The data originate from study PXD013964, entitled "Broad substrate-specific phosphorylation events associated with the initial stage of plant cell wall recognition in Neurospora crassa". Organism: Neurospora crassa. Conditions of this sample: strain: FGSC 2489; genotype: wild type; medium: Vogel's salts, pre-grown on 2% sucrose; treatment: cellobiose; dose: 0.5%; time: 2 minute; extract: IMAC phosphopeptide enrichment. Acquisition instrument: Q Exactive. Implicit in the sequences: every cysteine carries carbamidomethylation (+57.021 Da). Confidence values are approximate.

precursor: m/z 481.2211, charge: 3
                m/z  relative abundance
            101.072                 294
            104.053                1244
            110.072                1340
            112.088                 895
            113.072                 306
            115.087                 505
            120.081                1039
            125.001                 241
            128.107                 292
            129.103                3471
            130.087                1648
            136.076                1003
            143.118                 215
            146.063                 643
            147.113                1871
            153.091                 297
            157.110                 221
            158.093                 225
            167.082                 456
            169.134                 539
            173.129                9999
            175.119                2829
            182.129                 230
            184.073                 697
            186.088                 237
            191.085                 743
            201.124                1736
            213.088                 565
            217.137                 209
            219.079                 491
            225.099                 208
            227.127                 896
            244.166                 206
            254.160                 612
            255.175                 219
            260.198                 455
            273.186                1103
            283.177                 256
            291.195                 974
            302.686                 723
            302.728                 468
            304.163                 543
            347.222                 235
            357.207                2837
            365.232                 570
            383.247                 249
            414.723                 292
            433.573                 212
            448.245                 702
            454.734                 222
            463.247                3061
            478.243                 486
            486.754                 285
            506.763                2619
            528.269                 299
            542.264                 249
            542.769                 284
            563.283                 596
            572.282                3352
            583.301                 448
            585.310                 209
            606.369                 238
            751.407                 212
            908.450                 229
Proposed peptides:
1. SLMSPDIARS[Phospho]ER (confidence 99%)
Theoretical neutral mass: 1440.6432 Da; Error: -1.2 ppm; Intensity explained: 54%; Bonds covered: 3 of 11
Fragment annotation:
y1: 175.119
y2: 304.163
b2: 201.124
y1-H2O: 157.110
y1-NH3: 158.093
y6-H3PO4++: 357.207
y7-H3PO4++: 414.723
y8-H3PO4++: 463.247
y9-H3PO4++: 506.763
y10-H3PO4++: 572.282
a2: 173.129
internal MS-CO: 191.085
internal PD: 213.088
internal MS: 219.079
Imm-M: 104.053
Imm-R-NH3: 112.088